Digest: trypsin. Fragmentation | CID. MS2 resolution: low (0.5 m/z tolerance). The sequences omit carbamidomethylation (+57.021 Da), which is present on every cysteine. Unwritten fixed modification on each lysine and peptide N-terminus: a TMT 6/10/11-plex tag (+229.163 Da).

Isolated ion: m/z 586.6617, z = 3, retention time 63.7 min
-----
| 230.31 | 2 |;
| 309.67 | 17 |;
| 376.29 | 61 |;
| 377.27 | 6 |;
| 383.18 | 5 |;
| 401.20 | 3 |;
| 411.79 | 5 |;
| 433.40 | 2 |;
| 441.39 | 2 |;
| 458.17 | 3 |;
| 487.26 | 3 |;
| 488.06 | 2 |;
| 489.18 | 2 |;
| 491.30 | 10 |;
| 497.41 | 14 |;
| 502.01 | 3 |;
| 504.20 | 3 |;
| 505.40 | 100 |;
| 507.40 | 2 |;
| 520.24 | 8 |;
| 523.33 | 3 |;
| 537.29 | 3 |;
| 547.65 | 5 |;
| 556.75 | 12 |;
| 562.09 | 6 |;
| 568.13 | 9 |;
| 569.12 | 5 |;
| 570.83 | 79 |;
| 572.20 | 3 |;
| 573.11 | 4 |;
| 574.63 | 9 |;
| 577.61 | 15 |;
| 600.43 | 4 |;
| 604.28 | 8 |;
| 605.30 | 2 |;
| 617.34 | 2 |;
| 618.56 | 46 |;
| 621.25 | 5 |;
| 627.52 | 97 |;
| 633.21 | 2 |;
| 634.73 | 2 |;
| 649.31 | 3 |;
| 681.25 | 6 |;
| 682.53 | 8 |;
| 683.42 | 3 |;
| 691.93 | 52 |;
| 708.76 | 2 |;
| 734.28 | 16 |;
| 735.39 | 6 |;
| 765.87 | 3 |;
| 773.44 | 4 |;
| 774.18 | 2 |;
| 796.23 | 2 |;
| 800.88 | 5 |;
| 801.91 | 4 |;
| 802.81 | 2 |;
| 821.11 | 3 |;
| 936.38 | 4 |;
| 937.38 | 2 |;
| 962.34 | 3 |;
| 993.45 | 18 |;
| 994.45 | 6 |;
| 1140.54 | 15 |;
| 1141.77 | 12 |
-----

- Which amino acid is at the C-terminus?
  It is lysine (K).

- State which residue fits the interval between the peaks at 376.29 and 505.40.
  Spacing 129.11 -> glutamate (E), residue mass 129.04.

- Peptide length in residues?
  11 amino acid residues.

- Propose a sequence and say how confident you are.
  #1 VEYLSDGFLEK - 0.99

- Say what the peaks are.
  309.67 (y3 2+) | 376.29 (y1) | 377.27 (y1 13C) | 458.17 (b2) | 487.26 (y2-H2O) | 497.41 (b7 2+) | 505.40 (y2) | 570.83 (b8 2+) | 600.43 (y3-H2O) | 604.28 (b3-NH3) | 605.30 (b3-NH3 13C) | 618.56 (y3 or b9-H2O 2+) | 621.25 (b3) | 627.52 (b9 2+) | 691.93 (b10 2+) | 734.28 (b4) | 735.39 (b4 13C) | 936.38 (b6) | 993.45 (b7) | 994.45 (b7 13C) | 1140.54 (b8)